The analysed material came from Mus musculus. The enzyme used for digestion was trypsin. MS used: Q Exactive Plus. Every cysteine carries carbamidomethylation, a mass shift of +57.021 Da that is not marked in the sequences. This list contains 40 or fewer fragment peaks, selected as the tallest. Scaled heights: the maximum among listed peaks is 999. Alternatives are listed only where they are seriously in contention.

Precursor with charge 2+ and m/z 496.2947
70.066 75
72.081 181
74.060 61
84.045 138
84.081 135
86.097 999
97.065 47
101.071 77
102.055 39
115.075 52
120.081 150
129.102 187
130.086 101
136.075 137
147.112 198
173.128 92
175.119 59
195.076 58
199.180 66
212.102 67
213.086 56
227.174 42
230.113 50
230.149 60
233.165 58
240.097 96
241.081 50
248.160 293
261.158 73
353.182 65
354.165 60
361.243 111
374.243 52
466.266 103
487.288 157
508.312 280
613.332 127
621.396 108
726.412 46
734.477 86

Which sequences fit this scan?
QELIFLTK
Posterior probability: 99%
Competing matches: none found

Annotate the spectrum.
| m/z | ion |
|---|---|
| 74.060 | imm T |
| 84.045 | imm E-H2O |
| 84.081 | imm K-NH3 |
| 86.097 | imm L/I |
| 101.071 | a1 |
| 102.055 | imm E |
| 120.081 | imm F |
| 129.102 | y1-H2O |
| 130.086 | y1-NH3 |
| 147.112 | y1 |
| 199.180 | int. LI-CO |
| 227.174 | int. LI |
| 230.113 | a2 |
| 230.149 | y2-H2O |
| 233.165 | int. IF-CO |
| 240.097 | b2-H2O |
| 241.081 | b2-NH3 |
| 248.160 | y2 |
| 261.158 | int. IF |
| 353.182 | b3-H2O |
| 354.165 | b3-NH3 |
| 361.243 | y3 |
| 374.243 | int. LIF |
| 466.266 | b4-H2O |
| 487.288 | parent-H2O 2+ |
| 508.312 | y4 |
| 613.332 | b5-H2O |
| 621.396 | y5 |
| 726.412 | b6-H2O |
| 734.477 | y6 |